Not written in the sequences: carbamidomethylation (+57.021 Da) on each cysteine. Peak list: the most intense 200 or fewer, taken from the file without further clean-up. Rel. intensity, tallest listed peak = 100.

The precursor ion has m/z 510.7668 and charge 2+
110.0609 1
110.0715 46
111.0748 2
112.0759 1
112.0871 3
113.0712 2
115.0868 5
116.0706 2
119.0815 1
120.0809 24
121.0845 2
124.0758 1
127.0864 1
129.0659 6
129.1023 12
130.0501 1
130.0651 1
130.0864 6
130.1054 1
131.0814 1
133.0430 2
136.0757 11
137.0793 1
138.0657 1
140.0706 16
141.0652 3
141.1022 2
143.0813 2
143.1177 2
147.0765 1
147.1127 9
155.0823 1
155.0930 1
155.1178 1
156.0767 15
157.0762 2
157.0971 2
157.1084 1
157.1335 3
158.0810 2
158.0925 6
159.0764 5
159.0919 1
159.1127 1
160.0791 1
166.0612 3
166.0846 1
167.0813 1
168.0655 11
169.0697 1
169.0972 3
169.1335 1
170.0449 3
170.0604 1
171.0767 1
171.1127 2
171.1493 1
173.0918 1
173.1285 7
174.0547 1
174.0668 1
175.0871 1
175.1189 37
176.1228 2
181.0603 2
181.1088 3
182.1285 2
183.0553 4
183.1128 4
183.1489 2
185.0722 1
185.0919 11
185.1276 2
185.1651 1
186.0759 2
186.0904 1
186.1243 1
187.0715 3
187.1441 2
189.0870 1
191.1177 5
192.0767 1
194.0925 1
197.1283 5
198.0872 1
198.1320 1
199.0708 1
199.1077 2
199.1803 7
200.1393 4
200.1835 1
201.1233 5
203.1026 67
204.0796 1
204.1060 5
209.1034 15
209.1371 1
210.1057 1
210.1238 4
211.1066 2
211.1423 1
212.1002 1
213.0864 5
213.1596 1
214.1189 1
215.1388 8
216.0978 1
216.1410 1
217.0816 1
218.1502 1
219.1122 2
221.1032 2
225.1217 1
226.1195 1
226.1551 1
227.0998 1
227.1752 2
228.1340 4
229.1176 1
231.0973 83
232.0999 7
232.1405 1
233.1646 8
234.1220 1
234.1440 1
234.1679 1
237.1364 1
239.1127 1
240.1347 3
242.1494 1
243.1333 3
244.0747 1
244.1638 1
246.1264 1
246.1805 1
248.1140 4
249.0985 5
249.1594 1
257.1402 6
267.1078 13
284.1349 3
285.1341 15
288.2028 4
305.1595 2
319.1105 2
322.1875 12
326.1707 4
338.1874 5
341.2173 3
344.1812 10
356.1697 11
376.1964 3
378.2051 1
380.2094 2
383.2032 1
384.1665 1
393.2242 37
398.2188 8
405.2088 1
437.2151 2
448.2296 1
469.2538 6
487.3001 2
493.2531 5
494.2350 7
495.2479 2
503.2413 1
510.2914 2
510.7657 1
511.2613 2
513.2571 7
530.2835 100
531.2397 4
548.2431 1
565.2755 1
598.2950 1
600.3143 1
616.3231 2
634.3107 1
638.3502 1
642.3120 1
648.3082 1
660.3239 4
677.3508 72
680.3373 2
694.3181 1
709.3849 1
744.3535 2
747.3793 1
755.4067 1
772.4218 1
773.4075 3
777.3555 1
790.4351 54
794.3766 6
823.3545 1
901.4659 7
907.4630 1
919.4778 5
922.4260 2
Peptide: TELFHAFR (99%)
PTMs: none | Molecular formula: C48H69N13O12 | Bond coverage: 7 of 7 | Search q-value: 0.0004 | Order not fixed by the main ion series: none
Annotated peaks:
- 175.1189: y1 +R
- 322.1875: y2 +F
- 393.2242: y3 +A
- 530.2835: y4 +H
- 677.3508: y5 +F
- 790.4351: y6 +L
- 919.4778: y7 +E
- 231.0973: b2 +TE
- 344.1812: b3 +L
- 157.1084: y1-H2O
- 158.0925: y1-NH3
- 305.1595: y2-NH3
- 376.1964: y3-NH3
- 513.2571: y4-NH3
- 660.3239: y5-NH3
- 773.4075: y6-NH3
- 901.4659: y7-H2O
- 213.0864: b2-H2O
- 326.1707: b3-H2O
- 203.1026: a2
- 510.7657: parent^2
- 181.1088: internal-HA-CO
- 191.1177: internal-AF-CO
- 209.1034: internal-HA
- 215.1388: internal-EL-CO
- 219.1122: internal-AF
- 225.1217: internal-EL-H2O
- 243.1333: internal-EL
- 257.1402: internal-FH-CO
- 285.1341: internal-FH
- 356.1697: internal-FHA
- 398.2188: internal-LFH
- 469.2538: internal-LFHA
- 503.2413: internal-FHAF
- 110.0715: imm(H)
- 112.0871: imm(R-NH3)
- 120.0809: imm(F)
- 111.0748: imm(H) M+1
- 121.0845: imm(F) M+1
- 176.1228: y1 M+1
- 204.1060: a2 M+1
- 210.1057: internal-HA M+1
- 216.1410: internal-EL-CO M+1
- 232.0999: b2 M+1

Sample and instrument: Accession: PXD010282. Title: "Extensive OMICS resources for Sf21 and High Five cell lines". Organisms in this study: Spodoptera frugiperda and Trichoplusia ni. Sample details: strain: Sf21; material: cells; extract: tryptic peptides, high pH reversed-phase prefractionated; method: MaxQuant Andromeda peak list, HCD FTMS. The proteins had been digested by trypsin. Note that fragments of known charge are reported as if singly charged.